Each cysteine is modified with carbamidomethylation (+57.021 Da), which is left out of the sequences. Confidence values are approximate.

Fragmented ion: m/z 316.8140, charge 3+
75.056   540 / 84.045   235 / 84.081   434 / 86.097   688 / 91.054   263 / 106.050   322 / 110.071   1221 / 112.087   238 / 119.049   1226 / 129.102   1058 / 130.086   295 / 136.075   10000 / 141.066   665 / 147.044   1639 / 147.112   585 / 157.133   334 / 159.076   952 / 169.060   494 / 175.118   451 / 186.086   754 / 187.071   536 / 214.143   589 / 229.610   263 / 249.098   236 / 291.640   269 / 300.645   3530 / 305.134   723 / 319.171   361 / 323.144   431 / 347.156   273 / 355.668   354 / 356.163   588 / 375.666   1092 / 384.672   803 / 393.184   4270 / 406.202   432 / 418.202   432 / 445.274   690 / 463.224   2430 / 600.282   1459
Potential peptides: {"YGQHGSGSR": "99%"}
Modified residues: none | Molecular formula: C38H57N15O14 | Calculated mass: 947.4209 Da | Error: -0.8 ppm | Explained intensity: 66% | Backbone bonds with an ion: 6 of 8 | Protein match: Hornerin (HRNR, Q86YZ3) | Organism: Homo sapiens | Precursor neutral mass: 947.420 Da
Peak assignments: Y immonium at 136.075 | y8++ at 393.184 | y6++ at 300.645 | y5 at 463.224 | y6 at 600.282 | H immonium at 110.071 | y8-NH3++ at 384.672 | internal-GQ at 186.086 | y7-NH3++ at 356.163 | y1 at 175.118 | y4 at 406.202 | internal-GQH at 323.144 | y3 at 319.171 | y7-H2O++ at 355.668 | y6-H2O++ at 291.640 | R-NH3 immonium at 112.087 | Q-NH3 immonium at 84.045

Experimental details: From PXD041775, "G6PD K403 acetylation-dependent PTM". In terms of species, the sample is from Homo sapiens. Experimental condition: strain: HEK293T; material: immunoprecipitated Flag-tagged G6PD (gel band); extract: anti-Flag immunoprecipitation, in-gel tryptic digest. The proteins had been digested by trypsin. Which instrument and fragmentation? Q Exactive and HCD.